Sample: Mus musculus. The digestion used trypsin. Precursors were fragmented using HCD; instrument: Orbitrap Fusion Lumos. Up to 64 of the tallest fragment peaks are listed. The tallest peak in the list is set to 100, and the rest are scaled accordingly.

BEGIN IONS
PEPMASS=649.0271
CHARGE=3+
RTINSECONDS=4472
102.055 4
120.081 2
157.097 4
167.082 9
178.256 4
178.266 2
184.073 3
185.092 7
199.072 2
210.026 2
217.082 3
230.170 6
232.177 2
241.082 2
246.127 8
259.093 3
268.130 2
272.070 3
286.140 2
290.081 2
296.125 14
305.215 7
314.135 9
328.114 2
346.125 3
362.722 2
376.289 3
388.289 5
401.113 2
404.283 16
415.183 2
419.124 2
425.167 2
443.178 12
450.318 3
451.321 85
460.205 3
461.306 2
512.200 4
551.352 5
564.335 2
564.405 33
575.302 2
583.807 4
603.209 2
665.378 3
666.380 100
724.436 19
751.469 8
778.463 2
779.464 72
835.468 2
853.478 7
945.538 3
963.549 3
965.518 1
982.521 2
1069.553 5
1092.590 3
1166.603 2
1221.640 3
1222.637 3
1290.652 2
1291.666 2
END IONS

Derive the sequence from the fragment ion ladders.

The precursor is at m/z 649.0271, its charge is 3+, and its neutral mass is 1944.059 Da.

y series, C-terminal end first, starting from the mass of water plus a proton (19.018):
y1 451.321: +432.303 = K(+304.21)
y2 564.405: +113.084 = L/I
y3 724.436: +160.031 = C(+57.02)
y4 853.478: +129.042 = E
y5 982.521: +129.043 = E
y6 1069.553: +87.032 = S
y7 1166.603: +97.050 = P
Subtract the last y ion from the whole peptide (MH+): 778.46 = unidentified residues

From the N-terminus, the b series, with one proton (1.007) as its origin:
b1 404.283: +403.276 = V with the terminal +304.21
b2 551.352: +147.069 = F
b3 666.380: +115.028 = D
b4 779.464: +113.084 = L/I
b6 963.549: +184.085 = a gap consistent with P + S
b7 1092.590: +129.041 = E
b8 1221.640: +129.050 = E
(MH+ - H2O) less the final b ion: 705.42 = unidentified residues

This spectrum was matched to (+304.21)-VFDIPSEEC(+57.02)IK(+304.21), which has a computed mass of 1944.052 Da. The steps do not tell L from I, so the letters chosen there are not shown by the ladders.

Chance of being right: 99%
Peaks accounted for:
451.321: y(1)+
564.405: y(2)+
724.436: y(3)+
362.722: y(3)++
853.478: y(4)+
982.521: y(5)+
1069.553: y(6)+
1166.603: y(7)+
583.807: y(7)++
404.283: b(1)+
551.352: b(2)+
666.380: b(3)+
779.464: b(4)+
963.549: b(6)+
1092.590: b(7)+
1221.640: b(8)+
835.468: y(4)-H2O+
945.538: b(6)-H2O+
376.289: a(1)+
751.469: a(4)+
157.097: internal PS-CO
167.082: internal PS-H2O
185.092: internal PS
199.072: internal SE-H2O
217.082: internal SE
241.082: internal EE-H2O
259.093: internal EE
272.070: internal EC(+57.02)-H2O
290.081: internal EC(+57.02)
296.125: internal PSE-H2O
314.135: internal PSE
328.114: internal SEE-H2O
346.125: internal SEE
401.113: internal EEC(+57.02)-H2O
419.124: internal EEC(+57.02)
443.178: internal PSEE
603.209: internal PSEEC(+57.02)
102.055: immonium E
120.081: immonium F
305.215: tag ion
1222.637: b(8)+ iso1